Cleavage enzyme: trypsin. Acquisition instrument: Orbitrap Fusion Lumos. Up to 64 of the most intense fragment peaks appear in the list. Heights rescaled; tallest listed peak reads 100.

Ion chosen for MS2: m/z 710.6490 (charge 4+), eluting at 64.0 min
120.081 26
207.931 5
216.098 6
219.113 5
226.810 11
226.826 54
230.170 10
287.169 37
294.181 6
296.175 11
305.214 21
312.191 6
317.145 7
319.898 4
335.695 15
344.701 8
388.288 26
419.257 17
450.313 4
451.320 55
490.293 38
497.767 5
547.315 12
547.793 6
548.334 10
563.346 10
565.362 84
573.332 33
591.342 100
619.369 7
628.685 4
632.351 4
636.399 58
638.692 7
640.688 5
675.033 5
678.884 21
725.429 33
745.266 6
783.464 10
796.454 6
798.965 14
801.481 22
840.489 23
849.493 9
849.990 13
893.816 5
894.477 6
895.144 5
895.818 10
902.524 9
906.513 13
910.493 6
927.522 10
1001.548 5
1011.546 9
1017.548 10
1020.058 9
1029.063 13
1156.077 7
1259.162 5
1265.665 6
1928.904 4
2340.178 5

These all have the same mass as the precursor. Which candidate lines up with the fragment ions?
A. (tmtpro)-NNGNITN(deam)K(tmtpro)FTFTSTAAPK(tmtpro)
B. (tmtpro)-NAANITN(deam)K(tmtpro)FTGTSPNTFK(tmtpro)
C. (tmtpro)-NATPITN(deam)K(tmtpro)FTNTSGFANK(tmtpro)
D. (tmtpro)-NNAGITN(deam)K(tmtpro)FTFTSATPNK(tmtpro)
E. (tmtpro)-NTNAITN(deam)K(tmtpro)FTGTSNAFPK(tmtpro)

It's C: (tmtpro)-NATPITN(deam)K(tmtpro)FTNTSGFANK(tmtpro). b and y ion matches: 3 for A, 3 for B, 18 for C, 3 for D and 3 for E.

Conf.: confident
Identified fragments:
  120.08 immonium F
  216.10 TN internal
  219.11 FA internal
  294.18 TPI-H2O internal
  305.21 cleaved tag
  312.19 TPI internal
  317.15 TNT internal
  419.26 b1
  451.32 y1
  490.29 b2
  548.33 y2-NH3
  563.35 a3
  565.36 y2
  573.33 b3-H2O
  591.34 b3
  619.37 y3-NH3
  636.40 y3
  725.43 b8 2+
  783.46 y4
  796.45 TN(deam)K(tmtpro)F internal
  798.97 b9 2+
  801.48 b5
  840.49 y5
  849.49 b10 2+
  849.99 b10 2+ isotope
  902.52 b6
  906.51 b11 2+
  910.49 y6-NH3
  927.52 y6
  1011.55 y7-NH3
  1017.55 b7
  1020.06 y13 2+
  1029.06 b14 2+